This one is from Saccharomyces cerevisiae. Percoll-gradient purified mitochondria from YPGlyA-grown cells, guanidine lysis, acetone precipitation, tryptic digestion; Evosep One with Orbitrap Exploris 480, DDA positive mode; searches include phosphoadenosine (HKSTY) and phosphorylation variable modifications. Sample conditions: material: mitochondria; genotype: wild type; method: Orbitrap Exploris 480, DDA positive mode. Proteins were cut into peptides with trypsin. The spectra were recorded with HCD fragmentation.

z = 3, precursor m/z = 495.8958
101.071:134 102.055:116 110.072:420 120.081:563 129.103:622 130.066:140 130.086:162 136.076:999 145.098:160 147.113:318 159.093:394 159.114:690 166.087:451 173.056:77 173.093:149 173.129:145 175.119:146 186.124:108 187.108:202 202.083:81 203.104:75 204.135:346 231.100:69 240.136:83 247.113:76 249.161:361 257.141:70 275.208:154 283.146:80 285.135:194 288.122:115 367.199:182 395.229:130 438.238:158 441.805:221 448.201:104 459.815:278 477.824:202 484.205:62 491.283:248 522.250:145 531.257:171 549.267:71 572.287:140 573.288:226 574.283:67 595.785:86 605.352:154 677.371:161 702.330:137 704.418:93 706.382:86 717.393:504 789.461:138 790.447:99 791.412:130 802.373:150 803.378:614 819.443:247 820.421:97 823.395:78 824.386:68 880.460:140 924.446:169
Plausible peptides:
1. VM[+15.9949]GDEFNWSEKK (confidence 99%)
Mods: oxidation on M2; Chemical formula: C65H96N16O22S; Calculated mass: 1484.6606 Da; Mass error: +3.4 ppm; Intensity explained: 23%; Bonds covered: 6 of 11; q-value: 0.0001; Protein: Glycerol-3-phosphate dehydrogenase, mitochondrial (GUT2, P32191); Measured neutral mass: 1484.666 Da; Order taken from the database: V1-M2, G3-F6, S9-E10
Labelled peaks:
101.071 134 unknown
102.055 116 imm. E
110.072 420 unknown
120.081 563 imm. F
129.103 622 y1-H2O
130.066 140 unknown
130.086 162 y1-NH3
136.076 999 unknown
145.098 160 unknown
147.113 318 y1
159.093 394 imm. W
159.114 690 unknown
166.087 451 unknown
173.056 77 unknown
173.093 149 unknown
173.129 145 unknown
175.119 146 unknown
186.124 108 unknown
187.108 202 unknown
202.083 81 unknown
203.104 75 unknown
204.135 346 unknown
231.100 69 unknown
240.136 83 b3-CH4SO
247.113 76 b2
249.161 361 unknown
257.141 70 unknown
275.208 154 y2
283.146 80 unknown
285.135 194 unknown
288.122 115 unknown
367.199 182 unknown
395.229 130 unknown
438.238 158 unknown
441.805 221 unknown
448.201 104 unknown
459.815 278 unknown
477.824 202 unknown
484.205 62 b5-CH4SO
491.283 248 y4
522.250 145 unknown
531.257 171 unknown
549.267 71 unknown
572.287 140 unknown
573.288 226 unknown
574.283 67 unknown
595.785 86 unknown
605.352 154 unknown
677.371 161 y5
702.330 137 unknown
704.418 93 unknown
706.382 86 unknown
717.393 504 unknown
789.461 138 unknown
790.447 99 unknown
791.412 130 y6
802.373 150 unknown
803.378 614 unknown
819.443 247 unknown
820.421 97 unknown
823.395 78 unknown
824.386 68 unknown
880.460 140 unknown
924.446 169 unknown